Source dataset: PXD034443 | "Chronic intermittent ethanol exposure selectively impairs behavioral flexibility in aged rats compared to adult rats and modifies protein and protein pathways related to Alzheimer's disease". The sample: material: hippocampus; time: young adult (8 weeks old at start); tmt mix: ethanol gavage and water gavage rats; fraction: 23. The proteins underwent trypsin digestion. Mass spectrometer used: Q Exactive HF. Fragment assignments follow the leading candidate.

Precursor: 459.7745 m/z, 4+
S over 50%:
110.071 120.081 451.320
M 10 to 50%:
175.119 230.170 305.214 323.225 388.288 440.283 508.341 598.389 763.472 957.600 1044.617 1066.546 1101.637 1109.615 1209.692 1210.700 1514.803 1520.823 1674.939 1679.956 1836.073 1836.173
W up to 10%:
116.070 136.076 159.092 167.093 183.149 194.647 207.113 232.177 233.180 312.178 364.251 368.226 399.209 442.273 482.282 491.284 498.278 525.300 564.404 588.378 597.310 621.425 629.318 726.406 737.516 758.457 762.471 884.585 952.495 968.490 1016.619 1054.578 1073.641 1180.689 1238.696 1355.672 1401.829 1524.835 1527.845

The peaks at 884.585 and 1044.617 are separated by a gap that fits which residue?
The peaks are 160.032 apart, matching cysteine (C) with carbamidomethylation with residue mass 160.031.

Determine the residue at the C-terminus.
Lysine, K.

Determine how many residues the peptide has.
Its length is 7 residues.

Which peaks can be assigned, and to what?
451.320 [y1+]; 598.389 [y2+]; 368.226 [y3++]; 952.495 [y5+]; 737.516 [b1+]; 884.585 [b2+]; 1044.617 [b3+]; 1101.637 [b4+]; 1238.696 [b5+]; 1016.619 [a3+]; 1073.641 [a4+]; 1210.700 [a5+]; 1836.073 [prec+]; 110.071 [immonium H]; 120.081 [immonium F]; 305.214 [whole tag]

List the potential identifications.
[+304.2071]-K[+304.2071]FC[+57.0215]GHFK[+304.2071] - 0.99